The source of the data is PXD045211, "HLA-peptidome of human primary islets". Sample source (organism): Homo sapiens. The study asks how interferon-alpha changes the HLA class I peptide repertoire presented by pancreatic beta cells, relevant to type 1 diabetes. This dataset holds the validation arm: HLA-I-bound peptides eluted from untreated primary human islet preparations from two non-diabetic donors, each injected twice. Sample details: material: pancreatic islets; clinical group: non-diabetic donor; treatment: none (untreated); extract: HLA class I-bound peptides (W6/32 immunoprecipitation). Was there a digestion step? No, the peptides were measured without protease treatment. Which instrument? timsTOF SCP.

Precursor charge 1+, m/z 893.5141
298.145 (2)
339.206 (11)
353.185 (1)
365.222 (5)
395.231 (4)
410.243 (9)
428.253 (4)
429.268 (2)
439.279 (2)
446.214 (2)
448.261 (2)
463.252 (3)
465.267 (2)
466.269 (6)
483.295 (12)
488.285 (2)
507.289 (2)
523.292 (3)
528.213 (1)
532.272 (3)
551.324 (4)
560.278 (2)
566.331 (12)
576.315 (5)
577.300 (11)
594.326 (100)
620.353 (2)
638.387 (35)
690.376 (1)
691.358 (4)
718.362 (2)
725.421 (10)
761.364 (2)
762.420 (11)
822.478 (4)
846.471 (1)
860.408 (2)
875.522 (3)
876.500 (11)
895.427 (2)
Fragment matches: 428.253 y(4), 638.387 y(6) +PL, 725.421 y(7) +S, 822.478 y(8) +P, 353.185 b(4), 466.269 b(5) +L, 594.326 b(6) +Q, 762.420 b(8) +PA, 410.243 y(4)-H2O, 448.261 b(5)-H2O, 576.315 b(6)-H2O, 577.300 b(6)-NH3, 566.331 a(6), 876.500 precursor-NH3, 339.206 internal PLQ, 395.231 internal PSPL, 507.289 internal PLQPA, 523.292 internal PSPLQ, 620.353 internal PSPLQP
What it could be:
1. APSPLQPAL 99%
Mods: none
Formula: C41H68N10O12
Calculated monoisotopic mass: 892.5018 Da
Error: +5.6 ppm
Explained intensity: 81%
Organism: Homo sapiens
Order taken from the database: P7-A8